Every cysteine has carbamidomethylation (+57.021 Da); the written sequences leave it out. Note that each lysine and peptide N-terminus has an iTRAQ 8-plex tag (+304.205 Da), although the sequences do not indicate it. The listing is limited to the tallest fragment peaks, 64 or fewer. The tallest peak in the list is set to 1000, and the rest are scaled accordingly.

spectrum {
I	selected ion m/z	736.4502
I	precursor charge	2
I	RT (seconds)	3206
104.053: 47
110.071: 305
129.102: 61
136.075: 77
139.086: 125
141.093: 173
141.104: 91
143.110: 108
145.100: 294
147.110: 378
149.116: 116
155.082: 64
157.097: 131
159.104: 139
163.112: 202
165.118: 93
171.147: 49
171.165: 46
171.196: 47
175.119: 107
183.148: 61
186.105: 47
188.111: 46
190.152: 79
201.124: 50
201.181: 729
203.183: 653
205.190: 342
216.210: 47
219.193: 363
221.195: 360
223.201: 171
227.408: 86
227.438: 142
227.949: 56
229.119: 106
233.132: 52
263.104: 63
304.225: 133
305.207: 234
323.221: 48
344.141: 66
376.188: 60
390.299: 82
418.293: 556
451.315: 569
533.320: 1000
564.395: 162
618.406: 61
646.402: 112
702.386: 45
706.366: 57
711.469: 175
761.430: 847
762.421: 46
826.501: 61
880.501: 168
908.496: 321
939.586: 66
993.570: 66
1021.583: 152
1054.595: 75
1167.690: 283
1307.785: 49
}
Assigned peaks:
y1 +K 451.315
y2 +L 564.395
y3 +F 711.469
y4 +D 826.501
y5 +L 939.586
y6 +D 1054.595
b1 +L 418.293
b2 +D 533.320
b3 +L 646.402
b4 +D 761.430
b5 +F 908.496
b6 +L 1021.583
a1 390.299
a3 618.406
a5 880.501
int DLD 344.141
Possible peptides: {"LDLDFLK": 0.99}
Modifications: only the fixed ones
Molecular formula: C55[13C]14H114N14[15N]2O18
Precursor mass error: -3.3 ppm
Bonds covered: 6 of 6
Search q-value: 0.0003
Observed mass: 1470.886 Da

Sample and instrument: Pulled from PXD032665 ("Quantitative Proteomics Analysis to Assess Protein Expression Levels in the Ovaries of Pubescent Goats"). In terms of species, the sample is from Capra hircus. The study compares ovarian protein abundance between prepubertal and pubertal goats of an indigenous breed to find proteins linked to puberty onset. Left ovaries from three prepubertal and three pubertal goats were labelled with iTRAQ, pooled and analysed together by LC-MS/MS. Experimental condition: strain: Anhui white goat; material: ovary; itraq mix: prepubertal and pubertal ovaries. Protease for the digest: trypsin. Spectra were acquired on Q Exactive HF.